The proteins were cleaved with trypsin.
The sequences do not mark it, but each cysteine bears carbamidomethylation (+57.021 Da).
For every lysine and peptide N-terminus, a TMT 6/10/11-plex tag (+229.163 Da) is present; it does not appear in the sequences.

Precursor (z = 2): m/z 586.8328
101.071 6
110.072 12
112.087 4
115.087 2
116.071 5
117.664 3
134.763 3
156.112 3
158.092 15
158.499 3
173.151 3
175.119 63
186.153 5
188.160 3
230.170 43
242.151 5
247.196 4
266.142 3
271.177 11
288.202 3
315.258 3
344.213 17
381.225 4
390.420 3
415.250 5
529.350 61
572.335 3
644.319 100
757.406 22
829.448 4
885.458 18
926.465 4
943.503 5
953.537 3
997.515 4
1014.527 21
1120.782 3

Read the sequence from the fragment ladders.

Precursor neutral mass is 1171.651 Da (m/z 586.8328, charge state 2+).

y ladder, read from the C-terminal end, beginning with water plus a proton (19.018):
y1 175.119: +156.101 = R
y2 288.202: +113.083 = L/I
y4 529.350: +241.148 = maybe L/I + Q; order not shown
y? 829.448: +300.098 = unidentified residues
End of the y ladder to MH+: 343.21 = N with the terminal +229.16

Reading from the N-terminal end, the b series starts at a proton (1.007):
b1 344.213: +343.206 = N with the terminal +229.16
b2 415.250: +71.037 = A
b4 644.319: +229.069 = maybe D + N; order not shown
b5 757.406: +113.087 = L/I
b6 885.458: +128.052 = Q
Subtracting water and the last b ion from MH+: 269.19 = maybe L/I + R; order not shown

What the steps support is NA{229.069}LQLR; they leave the rest open. I and L are not distinguished.

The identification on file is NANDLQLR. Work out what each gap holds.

The gap of 229.069 is ND, calculated 229.070.
The peptide's calculated mass is 1171.651 Da.

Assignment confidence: 99%
Peak assignments: 101.071 (immonium Q), 112.087 (immonium R-NH3), 158.092 (y1-NH3), 175.119 (y1), 230.170 (whole tag), 242.151 (int. LQ), 271.177 (y2-NH3), 288.202 (y2), 344.213 (b1), 415.250 (b2), 529.350 (y4), 644.319 (b4), 757.406 (b5), 829.448 (y7), 885.458 (b6)